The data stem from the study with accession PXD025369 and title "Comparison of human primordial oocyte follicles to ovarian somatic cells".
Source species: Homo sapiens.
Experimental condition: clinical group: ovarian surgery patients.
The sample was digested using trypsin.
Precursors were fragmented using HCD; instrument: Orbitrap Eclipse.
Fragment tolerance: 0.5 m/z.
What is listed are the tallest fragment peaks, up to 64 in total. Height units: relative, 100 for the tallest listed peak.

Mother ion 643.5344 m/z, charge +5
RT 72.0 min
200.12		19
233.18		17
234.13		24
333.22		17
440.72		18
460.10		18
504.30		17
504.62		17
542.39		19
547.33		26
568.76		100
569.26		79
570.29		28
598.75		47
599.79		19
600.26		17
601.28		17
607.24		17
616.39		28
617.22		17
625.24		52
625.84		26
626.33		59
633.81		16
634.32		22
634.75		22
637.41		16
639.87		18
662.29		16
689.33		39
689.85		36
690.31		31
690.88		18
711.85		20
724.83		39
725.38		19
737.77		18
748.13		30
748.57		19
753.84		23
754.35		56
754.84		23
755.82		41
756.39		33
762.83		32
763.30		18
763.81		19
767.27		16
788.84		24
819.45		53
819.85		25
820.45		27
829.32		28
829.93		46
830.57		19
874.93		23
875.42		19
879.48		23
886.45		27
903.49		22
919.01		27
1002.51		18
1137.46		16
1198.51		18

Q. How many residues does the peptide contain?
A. Residues: 27.

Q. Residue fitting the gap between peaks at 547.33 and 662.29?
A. The spacing of 114.96 matches aspartate (D), whose residue mass is 115.03.

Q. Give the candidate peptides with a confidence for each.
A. KLHEEEIQELQAQIQEQHVQIDVDVSK
How sure: high, 99%
Not ruled out: none close

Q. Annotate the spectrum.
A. y2 = 234.13 | y3 = 333.22 | b8 2+ = 504.30 | y5 = 547.33 | b9 2+ = 568.76 | b10 2+ = 625.24 | y11 2+ = 634.32 | b5 = 637.41 | y6 = 662.29 | b11 2+ = 689.33 | b12 2+ = 724.83 | y13 2+ = 762.83 | b13 2+ = 788.84 | y14 2+ = 819.45 | b7 = 879.48 | y8-NH3 = 886.45 | y8 = 903.49 | y16 2+ = 919.01 | y9 = 1002.51